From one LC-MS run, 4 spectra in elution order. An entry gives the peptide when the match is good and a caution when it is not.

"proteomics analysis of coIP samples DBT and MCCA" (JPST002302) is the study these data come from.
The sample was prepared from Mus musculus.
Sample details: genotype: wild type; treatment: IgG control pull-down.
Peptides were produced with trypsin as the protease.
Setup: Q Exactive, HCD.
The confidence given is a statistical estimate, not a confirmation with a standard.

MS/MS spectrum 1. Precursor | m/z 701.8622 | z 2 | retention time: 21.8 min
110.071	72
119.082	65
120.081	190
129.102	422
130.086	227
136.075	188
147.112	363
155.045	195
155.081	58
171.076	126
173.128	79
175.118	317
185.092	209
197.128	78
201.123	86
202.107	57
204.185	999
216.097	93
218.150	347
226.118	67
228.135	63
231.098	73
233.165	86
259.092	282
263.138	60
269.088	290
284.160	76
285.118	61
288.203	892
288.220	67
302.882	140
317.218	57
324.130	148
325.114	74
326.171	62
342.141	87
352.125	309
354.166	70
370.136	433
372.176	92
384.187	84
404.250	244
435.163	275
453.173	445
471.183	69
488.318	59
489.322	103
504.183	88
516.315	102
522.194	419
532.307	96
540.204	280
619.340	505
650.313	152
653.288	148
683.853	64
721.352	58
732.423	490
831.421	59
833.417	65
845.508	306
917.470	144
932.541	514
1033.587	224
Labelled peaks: 129.102 is y1-H2O+; 130.086 is y1-NH3+; 147.112 is y1+; 155.045 is b2+; 201.123 is y2-NH3+; 216.097 is int NT; 218.150 is y2+; 269.088 is b3+; 317.218 is y3+; 342.141 is a4+; 352.125 is b4-H2O+; 370.136 is b4+; 404.250 is y4+; 453.173 is b5-H2O+; 471.183 is b5+; 532.307 is y5+; 540.204 is b6-H2O+; 619.340 is y6+; 653.288 is b7-H2O+; 732.423 is y7+; 845.508 is y8+; 932.541 is y9+; 1033.587 is y10+
Leading candidate: GN(-nh3)NTTSLLSQSVAK
Confidence: 55%
Competing matches: GNN(-nh3)TTSLLSQSVAK 20%; none of these 25%
Too few site-determining ions to place the modification firmly.

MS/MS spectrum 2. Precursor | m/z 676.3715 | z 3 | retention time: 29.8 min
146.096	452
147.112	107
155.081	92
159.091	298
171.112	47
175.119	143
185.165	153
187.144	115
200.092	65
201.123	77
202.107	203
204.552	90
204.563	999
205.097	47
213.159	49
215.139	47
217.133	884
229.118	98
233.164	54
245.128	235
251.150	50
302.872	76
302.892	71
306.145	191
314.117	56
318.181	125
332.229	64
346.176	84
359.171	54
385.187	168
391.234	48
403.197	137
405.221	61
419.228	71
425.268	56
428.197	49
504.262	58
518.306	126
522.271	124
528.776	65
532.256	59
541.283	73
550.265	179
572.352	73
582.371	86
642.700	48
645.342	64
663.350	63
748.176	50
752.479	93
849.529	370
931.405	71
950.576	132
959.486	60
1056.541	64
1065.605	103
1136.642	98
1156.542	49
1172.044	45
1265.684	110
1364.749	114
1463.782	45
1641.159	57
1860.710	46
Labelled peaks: 147.112 is y1+; 155.081 is int PG; 171.112 is int GI; 185.165 is int IV-CO; 201.123 is int VE-CO; 205.097 is int GF; 213.159 is int IV; 217.133 is a2+; 229.118 is int VE; 245.128 is b2+; 251.150 is int IH; 306.145 is int FTG; 318.181 is a3+; 332.229 is y3+; 346.176 is b3+; 385.187 is b4-H2O+; 403.197 is b4+; 405.221 is int PGIH; 419.228 is int TGFI; 425.268 is y8++; 518.306 is int PGIHI; 522.271 is a5+; 532.256 is b5-H2O+; 550.265 is b5+; 582.371 is y5+; 645.342 is b6-H2O+; 663.350 is b6+; 752.479 is y7+; 849.529 is y8+; 950.576 is y9+; 1065.605 is y10+; 1136.642 is y11+; 1265.684 is y12+; 1364.749 is y13+
Leading candidate: (+26)-AFTGFIVEADTPGIHIGKK
Confidence: 85%
Competing matches: none of these 15%
PTMs: an acetaldehyde adduct on the N-terminus
Precursor error: +1.9 ppm
Share of listed intensity explained: 55%
Bond coverage: 14 of 18
From protein: Medium-chain specific acyl-CoA dehydrogenase, mitochondrial (Acadm, P45952)
Protein's organism: Mus musculus
Order not shown by the fragments: A1-F2, G13-I14, H15-I16, G17-K18

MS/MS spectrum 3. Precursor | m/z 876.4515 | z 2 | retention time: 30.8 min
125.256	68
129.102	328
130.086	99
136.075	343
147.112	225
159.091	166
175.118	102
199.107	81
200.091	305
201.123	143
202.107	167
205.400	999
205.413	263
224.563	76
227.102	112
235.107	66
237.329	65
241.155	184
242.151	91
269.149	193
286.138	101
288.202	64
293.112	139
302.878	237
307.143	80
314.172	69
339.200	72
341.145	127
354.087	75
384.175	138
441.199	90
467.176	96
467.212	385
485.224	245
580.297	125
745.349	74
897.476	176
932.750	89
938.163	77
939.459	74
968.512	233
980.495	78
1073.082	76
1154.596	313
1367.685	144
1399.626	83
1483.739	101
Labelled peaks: 129.102 is y1-H2O+; 130.086 is y1-NH3+; 147.112 is y1+; 159.091 is imm. W; 241.155 is a2+; 242.151 is int AGL; 269.149 is b2+; 384.175 is b3+; 467.212 is b4-H2O+; 485.224 is b4+; 580.297 is b5-H2O+; 745.349 is b13-NH3++; 897.476 is y8+; 968.512 is y9+; 1154.596 is y10+; 1483.739 is y13+
Leading candidate: (+26)-LEDTLWAGLTDQHVK
Confidence: 90%
PTMs: an acetaldehyde adduct on the N-terminus
Precursor error: -0.3 ppm
Share of listed intensity explained: 40%
Bond coverage: 7 of 14
From protein: 3-ketoacyl-CoA thiolase, mitochondrial (Acaa2, Q8BWT1)
Protein's organism: Mus musculus
Order not shown by the fragments: L1-E2, G8-V14

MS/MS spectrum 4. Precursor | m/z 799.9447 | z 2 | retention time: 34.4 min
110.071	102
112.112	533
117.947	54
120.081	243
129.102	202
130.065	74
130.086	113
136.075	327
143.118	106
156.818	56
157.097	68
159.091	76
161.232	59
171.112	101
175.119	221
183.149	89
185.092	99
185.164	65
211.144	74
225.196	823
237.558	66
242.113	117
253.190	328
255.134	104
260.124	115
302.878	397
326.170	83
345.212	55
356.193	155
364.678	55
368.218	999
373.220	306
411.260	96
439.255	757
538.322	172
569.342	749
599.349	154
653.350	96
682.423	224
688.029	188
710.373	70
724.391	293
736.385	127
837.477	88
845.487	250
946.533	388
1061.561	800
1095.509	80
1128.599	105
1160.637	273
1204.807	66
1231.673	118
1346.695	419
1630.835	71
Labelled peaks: 112.112 is a1+; 136.075 is imm. Y; 143.118 is int AV-CO; 171.112 is int AV; 175.119 is y1+; 183.149 is int IP-CO; 211.144 is int IP; 225.196 is a2+; 253.190 is b2+; 356.193 is y3-NH3+; 368.218 is b3+; 373.220 is y3+; 411.260 is a4+; 439.255 is b4+; 538.322 is b5+; 569.342 is y5+; 653.350 is b6+; 682.423 is y6+; 736.385 is b7-H2O+; 845.487 is y7+; 946.533 is y8+; 1061.561 is y9+; 1160.637 is y10+; 1231.673 is y11+; 1346.695 is y12+
Leading candidate: (+26)-LLDAVDTYIPVPTR
Confidence: 85%
Competing matches: none of these 15%
PTMs: an acetaldehyde adduct on the N-terminus
Precursor error: +2.1 ppm
Share of listed intensity explained: 72%
Bond coverage: 10 of 13
From protein: Elongation factor Tu, mitochondrial (Tufm, Q8BFR5)
Protein's organism: Mus musculus
Order not shown by the fragments: L1-L2, P10-V11, P12-T13